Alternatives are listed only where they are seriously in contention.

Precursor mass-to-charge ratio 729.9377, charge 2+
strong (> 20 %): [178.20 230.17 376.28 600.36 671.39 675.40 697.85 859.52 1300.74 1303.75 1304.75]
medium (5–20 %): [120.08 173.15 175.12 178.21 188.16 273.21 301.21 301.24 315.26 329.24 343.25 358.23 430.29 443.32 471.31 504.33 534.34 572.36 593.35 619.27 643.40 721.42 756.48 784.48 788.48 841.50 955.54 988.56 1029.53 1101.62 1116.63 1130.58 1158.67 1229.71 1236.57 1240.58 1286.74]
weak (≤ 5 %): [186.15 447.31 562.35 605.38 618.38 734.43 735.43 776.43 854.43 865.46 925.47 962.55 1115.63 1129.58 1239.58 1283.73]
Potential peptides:
1) [TMT6plex]-AGLEAIGNQK[TMT6plex] 0.99
Modified residues: a TMT 6/10/11-plex tag on the N-terminus and a TMT 6/10/11-plex tag on K10 | Error: +0.1 ppm | Bonds covered: 9 of 9 | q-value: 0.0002 | Protein match: SPARC-like protein 1 (Sparcl1, P70663) | Species: Mus musculus | Order not fixed by the main ion series: none
Peaks accounted for:
* 230.17 = cleaved tag
* 273.21 = a1
* 301.21 = b1
* 358.23 = b2
* 376.28 = y1
* 443.32 = a3
* 471.31 = b3
* 504.33 = y2
* 572.36 = a4
* 600.36 = b4
* 618.38 = y3
* 643.40 = a5
* 671.39 = b5
* 675.40 = y4
* 721.42 = prec-NH3 2+
* 756.48 = a6
* 784.48 = b6
* 788.48 = y5
* 841.50 = b7
* 859.52 = y6
* 955.54 = b8
* 988.56 = y7
* 1158.67 = y9

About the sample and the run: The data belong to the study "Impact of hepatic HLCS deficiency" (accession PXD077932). The sample derives from Mus musculus. Sample conditions: run type: fraction series; material: liver; genotype: Hlcs floxed; time: 24 h fasted; tmt mix: eGFP-injected control and iCre-injected Hlcs liver knockout; fraction: 6. Proteins were subjected to digestion with trypsin. Mass spectrometer: Orbitrap Fusion Lumos. Fragmentation method: HCD.